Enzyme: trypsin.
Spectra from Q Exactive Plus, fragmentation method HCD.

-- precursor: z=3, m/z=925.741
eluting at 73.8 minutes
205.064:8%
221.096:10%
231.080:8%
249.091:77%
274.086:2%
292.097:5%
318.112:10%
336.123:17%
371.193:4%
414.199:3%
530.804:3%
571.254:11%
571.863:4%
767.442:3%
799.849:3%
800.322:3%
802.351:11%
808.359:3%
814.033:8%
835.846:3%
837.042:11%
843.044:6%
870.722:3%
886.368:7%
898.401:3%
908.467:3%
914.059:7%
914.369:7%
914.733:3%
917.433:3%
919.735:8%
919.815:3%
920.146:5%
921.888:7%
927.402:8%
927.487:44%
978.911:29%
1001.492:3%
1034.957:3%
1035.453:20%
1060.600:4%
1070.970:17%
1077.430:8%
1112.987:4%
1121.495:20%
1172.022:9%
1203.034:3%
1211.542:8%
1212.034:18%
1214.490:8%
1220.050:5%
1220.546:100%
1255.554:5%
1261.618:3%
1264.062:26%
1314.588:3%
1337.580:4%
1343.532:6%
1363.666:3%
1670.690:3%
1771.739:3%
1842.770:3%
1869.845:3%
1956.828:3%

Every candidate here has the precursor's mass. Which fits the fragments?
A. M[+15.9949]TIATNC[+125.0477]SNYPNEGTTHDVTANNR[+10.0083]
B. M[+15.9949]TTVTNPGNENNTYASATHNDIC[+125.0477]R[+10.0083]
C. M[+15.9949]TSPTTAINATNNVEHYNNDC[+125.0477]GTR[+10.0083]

C, that is, M[+15.9949]TSPTTAINATNNVEHYNNDC[+125.0477]GTR[+10.0083]. How many b and y ions match? 6 for A, 3 for B and 23 for C.

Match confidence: confident, 99%
Matched peaks:
* 571.254 = y4
* 800.322 = y6
* 914.369 = y7
* 1077.430 = y8
* 1214.490 = y9
* 1343.532 = y10
* 1670.690 = y13
* 835.846 = y13++
* 1771.739 = y14
* 886.368 = y14++
* 1842.770 = y15
* 921.888 = y15++
* 1956.828 = y16
* 978.911 = y16++
* 1035.453 = y17++
* 1070.970 = y18++
* 1121.495 = y19++
* 1172.022 = y20++
* 1220.546 = y21++
* 814.033 = y21+++
* 1264.062 = y22++
* 843.044 = y22+++
* 1314.588 = y23++
* 249.091 = b2
* 336.123 = b3
* 1112.987 = y19-NH3++
* 1211.542 = y21-H2O++
* 1212.034 = y21-NH3++
* 1255.554 = y22-NH3++
* 231.080 = b2-H2O
* 318.112 = b3-H2O
* 221.096 = a2
* 919.735 = precursor-H2O+++
* 371.193 = internal PTTA